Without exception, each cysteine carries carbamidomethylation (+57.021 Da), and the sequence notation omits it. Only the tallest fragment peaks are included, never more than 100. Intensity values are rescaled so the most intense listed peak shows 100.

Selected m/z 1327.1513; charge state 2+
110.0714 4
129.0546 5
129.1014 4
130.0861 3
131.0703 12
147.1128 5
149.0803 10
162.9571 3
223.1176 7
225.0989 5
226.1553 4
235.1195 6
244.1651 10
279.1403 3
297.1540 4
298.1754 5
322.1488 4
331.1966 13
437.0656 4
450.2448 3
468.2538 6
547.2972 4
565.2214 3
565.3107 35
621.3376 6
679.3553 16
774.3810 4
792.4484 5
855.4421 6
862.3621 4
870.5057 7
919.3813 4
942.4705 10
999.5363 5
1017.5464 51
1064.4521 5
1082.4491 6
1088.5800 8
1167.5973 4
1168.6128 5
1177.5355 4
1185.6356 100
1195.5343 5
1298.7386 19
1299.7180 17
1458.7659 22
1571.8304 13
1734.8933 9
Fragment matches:
y1: 147.1128
y2: 244.1651
y3: 331.1966
y4: 468.2538
y5: 565.3107
y6: 679.3553
y7: 792.4484
y9: 1017.5464
y10: 1088.5800
y11: 1185.6356
y12: 1298.7386
y13: 1458.7659
y14: 1571.8304
y15: 1734.8933
b9: 919.3813
b10: 1082.4491
b11: 1195.5343
y1-H2O: 129.1014
y1-NH3: 130.0861
y2-H2O: 226.1553
y4-H2O: 450.2448
y5-H2O: 547.2972
y9-H2O: 999.5363
y11-NH3: 1168.6128
b3-H2O: 298.1754
b10-H2O: 1064.4521
b11-H2O: 1177.5355
HS internal: 225.0989
PH internal: 235.1195
APQ internal: 297.1540
PHS internal: 322.1488
PAPQIN internal: 621.3376
imm. H: 110.0714
Call: TTLSNGGCQYLCLPAPQINPHSPK
Match confidence: confident, 99%
Theoretical neutral mass: 2652.2788 Da
Matched intensity: 80%
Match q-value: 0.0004
Order not shown by the fragments: T1-Q9, P16-Q17

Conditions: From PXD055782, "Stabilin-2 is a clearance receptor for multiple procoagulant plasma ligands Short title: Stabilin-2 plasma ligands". Derived from Homo sapiens. Conditions of this sample: material: cultured cells incubated with human plasma; treatment: human plasma and biotin (TurboID proximity labeling); extract: streptavidin pull-down of biotinylated proteins. The enzyme used for digestion was trypsin. Acquisition: HCD on Q Exactive.